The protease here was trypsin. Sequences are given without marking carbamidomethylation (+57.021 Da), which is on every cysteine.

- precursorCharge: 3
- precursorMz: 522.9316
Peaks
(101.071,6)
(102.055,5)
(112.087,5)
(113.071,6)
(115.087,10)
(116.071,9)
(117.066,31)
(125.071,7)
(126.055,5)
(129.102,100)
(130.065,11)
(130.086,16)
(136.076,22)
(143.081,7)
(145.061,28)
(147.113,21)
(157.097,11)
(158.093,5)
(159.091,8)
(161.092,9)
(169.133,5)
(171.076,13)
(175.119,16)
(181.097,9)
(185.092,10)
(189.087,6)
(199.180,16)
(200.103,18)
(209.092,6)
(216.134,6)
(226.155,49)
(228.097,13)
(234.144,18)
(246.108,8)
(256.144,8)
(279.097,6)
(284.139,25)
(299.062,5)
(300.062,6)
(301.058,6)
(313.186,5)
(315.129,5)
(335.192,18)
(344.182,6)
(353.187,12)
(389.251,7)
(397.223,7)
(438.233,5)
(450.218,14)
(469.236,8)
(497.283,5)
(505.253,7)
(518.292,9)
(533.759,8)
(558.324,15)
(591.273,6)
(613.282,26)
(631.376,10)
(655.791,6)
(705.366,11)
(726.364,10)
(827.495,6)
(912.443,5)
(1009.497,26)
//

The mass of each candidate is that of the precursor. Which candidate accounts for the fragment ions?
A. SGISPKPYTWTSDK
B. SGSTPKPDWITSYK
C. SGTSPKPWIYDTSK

Pick C, SGTSPKPWIYDTSK.

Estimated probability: 0.99
Marked peaks: 117.07 (a2), 129.10 (y1-H2O), 130.09 (y1-NH3), 136.08 (immonium Y), 145.06 (b2), 147.11 (y1), 159.09 (immonium W), 216.13 (y2-H2O), 228.10 (b3-H2O), 234.14 (y2), 246.11 (b3), 313.19 (internal-SPK), 315.13 (b4-H2O), 335.19 (y3), 397.22 (internal-PWI), 450.22 (y4), 505.25 (y8++), 613.28 (y5), 726.36 (y6), 912.44 (y7), 1009.50 (y8)